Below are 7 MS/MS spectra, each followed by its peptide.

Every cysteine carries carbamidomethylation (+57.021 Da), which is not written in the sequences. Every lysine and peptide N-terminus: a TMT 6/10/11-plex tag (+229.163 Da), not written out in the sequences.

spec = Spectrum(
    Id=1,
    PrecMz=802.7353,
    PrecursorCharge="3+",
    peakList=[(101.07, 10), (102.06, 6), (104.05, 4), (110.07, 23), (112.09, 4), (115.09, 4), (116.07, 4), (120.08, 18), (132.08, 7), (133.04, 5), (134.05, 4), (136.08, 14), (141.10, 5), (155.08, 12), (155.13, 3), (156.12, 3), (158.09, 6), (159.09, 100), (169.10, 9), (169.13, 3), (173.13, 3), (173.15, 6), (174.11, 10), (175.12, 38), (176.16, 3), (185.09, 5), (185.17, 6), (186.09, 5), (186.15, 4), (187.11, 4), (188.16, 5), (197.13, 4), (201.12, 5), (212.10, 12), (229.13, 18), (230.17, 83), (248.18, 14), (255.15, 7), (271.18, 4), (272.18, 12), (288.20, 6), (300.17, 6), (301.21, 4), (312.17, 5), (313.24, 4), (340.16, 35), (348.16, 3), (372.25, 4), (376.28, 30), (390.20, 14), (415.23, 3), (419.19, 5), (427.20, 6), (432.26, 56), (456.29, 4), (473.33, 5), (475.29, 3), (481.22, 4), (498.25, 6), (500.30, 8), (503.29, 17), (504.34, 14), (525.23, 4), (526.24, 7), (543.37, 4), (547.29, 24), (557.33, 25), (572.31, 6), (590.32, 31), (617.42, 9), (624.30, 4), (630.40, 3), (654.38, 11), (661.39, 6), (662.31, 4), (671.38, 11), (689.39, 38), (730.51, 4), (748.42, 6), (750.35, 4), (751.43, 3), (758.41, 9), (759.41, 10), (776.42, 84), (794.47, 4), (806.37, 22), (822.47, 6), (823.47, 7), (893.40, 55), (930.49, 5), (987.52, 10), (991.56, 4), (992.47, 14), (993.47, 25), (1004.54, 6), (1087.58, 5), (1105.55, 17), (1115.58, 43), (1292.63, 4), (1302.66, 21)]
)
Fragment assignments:
175.12  y1 +R
288.20  y2 +L
432.26  y4 +GS
547.29  y5 +D
662.31  y6 +D
806.37  y8 +GS
893.40  y9 +S
992.47  y10 +V
1105.55  y11 +L
390.20  b1 +C
503.29  b2 +L
590.32  b3 +S
689.39  b4 +V
776.42  b5 +S
930.49  b7 +PG
987.52  b8 +G
1115.58  b9 +Q
158.09  y1-17
271.18  y2-17
415.23  y4-17
572.31  b3-18
671.38  b4-18
758.41  b5-18
475.29  a2
661.39  a4
748.42  a5
1087.58  a9
155.08  int(PG)
169.10  int(SV-18)
173.13  int(LS-28)
185.09  int(SP)
186.09  int(GQ)
187.11  int(SV)
201.12  int(LS)
212.10  int(PGG)
272.18  int(WL-28)
300.17  int(WL)
340.16  int(PGGQ)
526.24  int(PGGQW)
101.07  imm Q
112.09  imm R-17
133.04  imm C(cam)
159.09  imm W
230.17  cleaved tag
Proposed sequence: CLSVSPGGQWLVSGSDDGSLR
Conf.: high, 99%

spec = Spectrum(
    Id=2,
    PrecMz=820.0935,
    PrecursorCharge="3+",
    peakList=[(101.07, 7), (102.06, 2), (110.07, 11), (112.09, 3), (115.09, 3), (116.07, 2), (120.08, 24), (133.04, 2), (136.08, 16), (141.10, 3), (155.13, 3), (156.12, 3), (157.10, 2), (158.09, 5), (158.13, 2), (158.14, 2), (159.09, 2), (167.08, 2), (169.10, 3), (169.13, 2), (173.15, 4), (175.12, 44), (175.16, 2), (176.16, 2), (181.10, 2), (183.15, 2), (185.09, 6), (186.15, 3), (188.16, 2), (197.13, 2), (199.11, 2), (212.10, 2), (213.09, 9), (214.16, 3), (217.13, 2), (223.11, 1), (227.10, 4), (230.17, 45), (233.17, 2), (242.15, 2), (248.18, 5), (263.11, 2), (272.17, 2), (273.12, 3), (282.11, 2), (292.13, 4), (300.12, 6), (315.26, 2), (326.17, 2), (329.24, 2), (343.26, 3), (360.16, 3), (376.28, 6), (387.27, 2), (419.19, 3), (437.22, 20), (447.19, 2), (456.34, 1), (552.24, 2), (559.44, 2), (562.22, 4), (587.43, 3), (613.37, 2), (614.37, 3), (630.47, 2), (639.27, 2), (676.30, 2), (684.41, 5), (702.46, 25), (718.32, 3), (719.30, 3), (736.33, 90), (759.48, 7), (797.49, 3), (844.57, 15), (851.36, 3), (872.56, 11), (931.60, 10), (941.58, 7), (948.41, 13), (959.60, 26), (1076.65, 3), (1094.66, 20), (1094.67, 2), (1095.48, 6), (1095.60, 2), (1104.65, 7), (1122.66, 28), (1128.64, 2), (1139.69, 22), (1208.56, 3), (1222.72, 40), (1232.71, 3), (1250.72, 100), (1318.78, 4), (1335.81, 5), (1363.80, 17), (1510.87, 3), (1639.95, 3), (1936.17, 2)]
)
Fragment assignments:
175.12  y1 +R
437.22  y3 +FD
552.24  y4 +D
639.27  y5 +S
736.33  y6 +P
851.36  y7 +D
948.41  y8 +P
1095.48  y9 +F
1208.56  y10 +I
587.43  b1 +K
702.46  b2 +D
759.48  b3 +G
872.56  b4 +L
959.60  b5 +S
1122.66  b6 +Y
1250.72  b7 +Q
1363.80  b8 +I
1510.87  b9 +F
158.09  y1-17
273.12  y2-17
718.32  y6-18
719.30  y6-17
360.16  y6-17^2
941.58  b5-18
1104.65  b6-18
1232.71  b7-18
559.44  a1
844.57  a4
931.60  a5
1094.66  a6
1222.72  a7
1335.81  a8
157.10  int(PS-28)
167.08  int(PS-18)
185.09  int(PS)
213.09  int(PD)
214.16  int(QI-28)
242.15  int(QI)
282.11  int(DPS-18)
292.13  int(YQ)
300.12  int(DPS)
447.19  int(PSDF)
562.22  int(PSDFD)
101.07  imm Q
112.09  imm R-17
120.08  imm F
136.08  imm Y
230.17  cleaved tag
Proposed sequence: KDGLSYQIFPDPSDFDR
Conf.: high, 99%

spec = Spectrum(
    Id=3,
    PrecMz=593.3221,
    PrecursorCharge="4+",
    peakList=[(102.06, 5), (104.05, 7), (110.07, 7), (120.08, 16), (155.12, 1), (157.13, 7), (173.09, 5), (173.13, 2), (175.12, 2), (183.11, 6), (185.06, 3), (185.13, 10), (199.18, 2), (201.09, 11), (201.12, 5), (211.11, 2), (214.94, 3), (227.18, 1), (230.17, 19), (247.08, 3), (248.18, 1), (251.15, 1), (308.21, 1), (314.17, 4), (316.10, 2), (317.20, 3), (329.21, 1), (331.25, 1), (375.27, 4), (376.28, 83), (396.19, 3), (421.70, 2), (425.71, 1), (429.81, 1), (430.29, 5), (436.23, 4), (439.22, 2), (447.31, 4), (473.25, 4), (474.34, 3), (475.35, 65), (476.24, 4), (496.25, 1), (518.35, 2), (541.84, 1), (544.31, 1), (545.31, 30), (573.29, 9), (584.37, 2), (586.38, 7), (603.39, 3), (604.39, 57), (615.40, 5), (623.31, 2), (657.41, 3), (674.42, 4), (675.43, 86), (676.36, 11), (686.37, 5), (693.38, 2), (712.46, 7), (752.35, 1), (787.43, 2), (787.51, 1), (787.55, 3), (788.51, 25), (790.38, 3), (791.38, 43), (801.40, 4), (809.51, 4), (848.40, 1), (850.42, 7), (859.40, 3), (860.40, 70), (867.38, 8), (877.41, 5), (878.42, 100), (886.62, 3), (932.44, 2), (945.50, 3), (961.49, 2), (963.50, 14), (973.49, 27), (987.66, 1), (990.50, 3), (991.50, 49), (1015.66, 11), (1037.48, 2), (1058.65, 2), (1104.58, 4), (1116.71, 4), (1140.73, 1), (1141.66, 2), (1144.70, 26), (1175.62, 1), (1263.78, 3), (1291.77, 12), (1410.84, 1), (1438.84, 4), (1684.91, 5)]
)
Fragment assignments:
175.12  y1 +R
436.23  y3 +NF
573.29  y4 +H
686.37  y5 +L
801.40  y6 +D
932.44  y7 +M
787.55  b3 +KLS
886.62  b4 +V
1015.66  b5 +E
1144.70  b6 +E
1291.77  b7 +F
1438.84  b8 +F
1684.91  b10 +MD
987.66  a5
1116.71  a6
1263.78  a7
1410.84  a8
102.06  imm E
104.05  imm M
110.07  imm H
120.08  imm F
230.17  cleaved tag
Proposed sequence: KLSVEEFFMDLHNFR
Conf.: fairly high, 90%

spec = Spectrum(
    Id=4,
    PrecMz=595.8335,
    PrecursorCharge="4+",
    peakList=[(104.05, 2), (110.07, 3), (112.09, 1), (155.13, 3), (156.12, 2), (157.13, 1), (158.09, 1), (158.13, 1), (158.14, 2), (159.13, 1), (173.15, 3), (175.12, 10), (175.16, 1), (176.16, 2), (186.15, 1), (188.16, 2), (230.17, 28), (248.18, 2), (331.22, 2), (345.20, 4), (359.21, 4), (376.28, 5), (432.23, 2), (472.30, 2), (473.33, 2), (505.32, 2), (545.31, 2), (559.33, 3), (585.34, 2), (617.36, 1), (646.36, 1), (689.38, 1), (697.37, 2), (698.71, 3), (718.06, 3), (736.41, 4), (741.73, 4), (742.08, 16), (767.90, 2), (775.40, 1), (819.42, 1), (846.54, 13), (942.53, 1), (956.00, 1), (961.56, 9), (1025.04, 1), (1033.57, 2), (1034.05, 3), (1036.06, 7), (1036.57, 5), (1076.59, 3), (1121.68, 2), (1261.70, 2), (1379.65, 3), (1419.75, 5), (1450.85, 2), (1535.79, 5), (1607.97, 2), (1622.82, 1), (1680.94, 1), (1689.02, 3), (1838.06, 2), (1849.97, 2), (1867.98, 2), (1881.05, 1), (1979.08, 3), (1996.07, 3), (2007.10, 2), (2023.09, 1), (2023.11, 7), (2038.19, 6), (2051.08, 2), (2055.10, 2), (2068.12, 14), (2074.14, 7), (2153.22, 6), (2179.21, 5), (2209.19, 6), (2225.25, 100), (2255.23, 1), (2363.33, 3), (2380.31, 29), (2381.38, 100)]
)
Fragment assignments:
175.12  y1 +R
846.54  y5
961.56  y6 +D
1076.59  y7 +D
359.21  b1 +E
472.30  b2 +I
559.33  b3 +S
1419.75  b8
767.90  b9^2 +D
1979.08  b11 +SK
158.09  y1-17
331.22  a1
2380.31  prec
104.05  imm M
112.09  imm R-17
230.17  cleaved tag
Proposed sequence: EISMQKEDDSKNLR
Conf.: fairly high, 90%

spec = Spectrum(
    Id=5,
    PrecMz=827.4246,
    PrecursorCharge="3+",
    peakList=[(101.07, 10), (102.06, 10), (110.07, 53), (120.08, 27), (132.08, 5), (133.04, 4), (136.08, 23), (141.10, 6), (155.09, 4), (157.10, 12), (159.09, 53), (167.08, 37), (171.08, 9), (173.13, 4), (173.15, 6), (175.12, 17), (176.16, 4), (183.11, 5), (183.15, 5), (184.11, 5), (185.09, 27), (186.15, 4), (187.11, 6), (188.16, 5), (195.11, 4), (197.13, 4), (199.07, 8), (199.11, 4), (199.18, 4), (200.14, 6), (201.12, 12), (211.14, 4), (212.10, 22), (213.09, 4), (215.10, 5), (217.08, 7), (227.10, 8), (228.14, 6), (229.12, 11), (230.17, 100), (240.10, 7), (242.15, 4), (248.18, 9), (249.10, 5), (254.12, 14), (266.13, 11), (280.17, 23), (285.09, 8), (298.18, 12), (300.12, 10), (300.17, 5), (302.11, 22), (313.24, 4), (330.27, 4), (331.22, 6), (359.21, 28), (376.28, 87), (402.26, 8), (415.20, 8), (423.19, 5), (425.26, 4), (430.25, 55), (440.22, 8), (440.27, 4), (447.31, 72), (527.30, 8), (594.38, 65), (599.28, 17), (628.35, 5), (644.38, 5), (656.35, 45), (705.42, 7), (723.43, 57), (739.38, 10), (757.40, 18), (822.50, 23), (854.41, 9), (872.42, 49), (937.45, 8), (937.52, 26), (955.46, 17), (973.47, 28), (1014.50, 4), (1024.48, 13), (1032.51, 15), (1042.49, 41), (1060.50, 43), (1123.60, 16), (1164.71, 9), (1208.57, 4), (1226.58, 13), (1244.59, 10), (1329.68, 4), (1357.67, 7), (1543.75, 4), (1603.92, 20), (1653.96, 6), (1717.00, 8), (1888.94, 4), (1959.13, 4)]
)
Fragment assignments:
376.28  y1 +K
447.31  y2 +A
594.38  y3 +F
723.43  y4 +E
822.50  y5 +V
937.52  y6 +D
1123.60  y7 +W
359.21  b1 +E
430.25  b2 +A
527.30  b3 +P
656.35  b4 +E
757.40  b5 +T
872.42  b6 +D
973.47  b7 +T
1060.50  b8 +S
1244.59  b10 +PS
1357.67  b11 +L
1543.75  b12 +W
705.42  y4-18
739.38  b5-18
854.41  b6-18
955.46  b7-18
1042.49  b8-18
1226.58  b10-18
331.22  a1
402.26  a2
628.35  a4
1032.51  a8
1329.68  a11
157.10  int(SP-28)
167.08  int(SP-18)
173.13  int(SL-28)
183.11  int(SL-18)
185.09  int(SP)
187.11  int(DV-28)
199.07  int(TD-18)
199.11  int(PE-28)
201.12  int(SL)
215.10  int(DV)
217.08  int(TD)
227.10  int(PE)
229.12  int(VE)
280.17  int(PSL-18)
298.18  int(PSL)
300.17  int(LW)
302.11  int(WD)
415.20  int(LWD)
599.28  int(PSLWD)
102.06  imm E
120.08  imm F
159.09  imm W
230.17  cleaved tag
Proposed sequence: EAPETDTSPSLWDVEFAK
Conf.: high, 99%

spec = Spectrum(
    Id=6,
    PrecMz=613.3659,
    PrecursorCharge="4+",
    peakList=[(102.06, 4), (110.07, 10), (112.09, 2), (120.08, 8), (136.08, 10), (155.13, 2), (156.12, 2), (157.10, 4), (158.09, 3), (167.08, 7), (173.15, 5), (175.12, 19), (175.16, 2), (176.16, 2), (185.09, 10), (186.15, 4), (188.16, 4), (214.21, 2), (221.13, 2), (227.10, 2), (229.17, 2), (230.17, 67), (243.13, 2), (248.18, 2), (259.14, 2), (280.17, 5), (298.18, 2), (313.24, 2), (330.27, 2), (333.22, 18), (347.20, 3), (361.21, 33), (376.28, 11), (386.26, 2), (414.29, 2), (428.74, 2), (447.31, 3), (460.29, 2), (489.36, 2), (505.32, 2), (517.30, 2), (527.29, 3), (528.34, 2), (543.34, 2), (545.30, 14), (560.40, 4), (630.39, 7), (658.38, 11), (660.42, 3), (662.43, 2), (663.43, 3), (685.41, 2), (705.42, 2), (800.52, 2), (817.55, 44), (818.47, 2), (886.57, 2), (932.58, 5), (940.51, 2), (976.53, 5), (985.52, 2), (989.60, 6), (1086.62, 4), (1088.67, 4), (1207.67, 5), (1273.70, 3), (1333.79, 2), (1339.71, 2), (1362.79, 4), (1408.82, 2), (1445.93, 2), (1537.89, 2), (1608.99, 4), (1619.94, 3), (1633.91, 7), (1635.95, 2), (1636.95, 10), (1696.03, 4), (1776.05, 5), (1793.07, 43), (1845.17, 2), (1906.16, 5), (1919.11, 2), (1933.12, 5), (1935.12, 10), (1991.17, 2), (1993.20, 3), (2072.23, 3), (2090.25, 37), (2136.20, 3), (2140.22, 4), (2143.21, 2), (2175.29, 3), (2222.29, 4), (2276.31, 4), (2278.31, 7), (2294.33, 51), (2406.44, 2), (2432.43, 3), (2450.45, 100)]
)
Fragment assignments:
175.12  y1 +R
347.20  y3 +AT
460.29  y4 +I
817.55  y5 +K
932.58  y6 +D
989.60  y7 +G
1088.67  y8 +V
1445.93  y9 +K
1608.99  y10 +Y
1696.03  y11 +S
1793.07  y12 +P
1906.16  y13 +L
1993.20  y14 +S
2090.25  y15 +P
361.21  b1 +M
545.30  b3 +PS
658.38  b4 +L
1362.79  b8
1633.91  b11 +VGD
1991.17  b12 +K
2175.29  b14 +IA
158.09  y1-17
259.14  y2-17
800.52  y5-17
1776.05  y12-17
2072.23  y15-18
527.29  b3-18
333.22  a1
517.30  a3
630.39  a4
2450.45  prec
157.10  int(VG)
167.08  int(PS-18)
185.09  int(PS)
280.17  int(PSL-18)
298.18  int(PSL)
705.42  int(PSYK)
112.09  imm R-17
136.08  imm Y
230.17  cleaved tag
Proposed sequence: MPSLPSYKVGDKIATR
Conf.: high, 99%

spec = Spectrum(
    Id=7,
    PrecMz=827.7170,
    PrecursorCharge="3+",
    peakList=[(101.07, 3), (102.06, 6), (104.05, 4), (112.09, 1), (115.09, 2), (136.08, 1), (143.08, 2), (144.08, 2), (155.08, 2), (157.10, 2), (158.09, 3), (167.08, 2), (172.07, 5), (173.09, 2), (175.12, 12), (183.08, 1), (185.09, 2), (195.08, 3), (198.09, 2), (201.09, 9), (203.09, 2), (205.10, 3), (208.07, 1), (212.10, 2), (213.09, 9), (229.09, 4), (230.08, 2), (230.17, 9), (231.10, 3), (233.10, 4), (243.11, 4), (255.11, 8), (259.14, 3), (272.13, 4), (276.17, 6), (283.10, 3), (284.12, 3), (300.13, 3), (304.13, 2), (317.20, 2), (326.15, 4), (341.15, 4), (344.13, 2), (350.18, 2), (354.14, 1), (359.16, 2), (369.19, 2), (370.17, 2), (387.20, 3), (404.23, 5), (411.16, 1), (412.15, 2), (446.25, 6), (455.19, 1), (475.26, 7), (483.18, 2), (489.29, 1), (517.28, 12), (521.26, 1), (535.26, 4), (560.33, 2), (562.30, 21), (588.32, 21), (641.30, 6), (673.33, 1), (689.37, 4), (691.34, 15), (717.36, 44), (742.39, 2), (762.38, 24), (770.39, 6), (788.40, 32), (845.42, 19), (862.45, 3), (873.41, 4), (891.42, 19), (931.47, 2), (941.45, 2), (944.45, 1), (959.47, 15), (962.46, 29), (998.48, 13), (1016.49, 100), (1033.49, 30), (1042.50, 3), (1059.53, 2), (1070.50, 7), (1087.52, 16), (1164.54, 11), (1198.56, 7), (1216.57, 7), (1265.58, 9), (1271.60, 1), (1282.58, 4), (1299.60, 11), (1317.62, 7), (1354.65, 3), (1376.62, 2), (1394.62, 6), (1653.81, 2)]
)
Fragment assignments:
175.12  y1 +R
276.17  y2 +T
404.23  y3 +Q
475.26  y4 +A
562.30  y5 +S
691.34  y6 +E
762.38  y7 +A
891.42  y8 +E
962.46  y9 +A
1033.49  y10 +A
1164.54  y11 +M
1265.58  y12 +T
1394.62  y13 +E
317.20  b1 +S
446.25  b2 +E
517.28  b3 +A
588.32  b4 +A
717.36  b5 +E
788.40  b6 +A
845.42  b7 +G
959.47  b8 +N
1016.49  b9 +G
1087.52  b10 +A
1216.57  b11 +E
1317.62  b12 +T
158.09  y1-17
259.14  y2-17
387.20  y3-17
673.33  y6-18
873.41  y8-18
944.45  y9-18
1376.62  y13-18
770.39  b6-18
941.45  b8-18
998.48  b9-18
1070.50  b10-17
1198.56  b11-18
1299.60  b12-18
489.29  a3
560.33  a4
689.37  a5
931.47  a8
1059.53  a10
115.09  int(AA-28)
143.08  int(AA)
144.08  int(GN-28)
172.07  int(GN)
173.09  int(EA-28)
183.08  int(EA-18)
201.09  int(EA)
203.09  int(MA)
205.10  int(TM-28)
213.09  int(ET-18)
229.09  int(GNG)
231.10  int(ET)
233.10  int(TM)
243.11  int(AGN)
272.13  int(EAA)
300.13  int(AGNG)
304.13  int(TMA)
359.16  int(GAET)
101.07  imm Q
102.06  imm E
104.05  imm M
112.09  imm R-17
230.17  cleaved tag
Proposed sequence: SEAAEAGNGAETMAAEAESAQTR
Conf.: high, 99%

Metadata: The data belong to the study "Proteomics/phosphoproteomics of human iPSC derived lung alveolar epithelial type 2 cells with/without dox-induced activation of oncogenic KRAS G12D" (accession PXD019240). The sample analysed here came from Homo sapiens. Protein cleavage by trypsin. MS used: Q Exactive HF-X. The peak lists were processed by MaxQuant, which moves fragments of known charge to their 1+ m/z.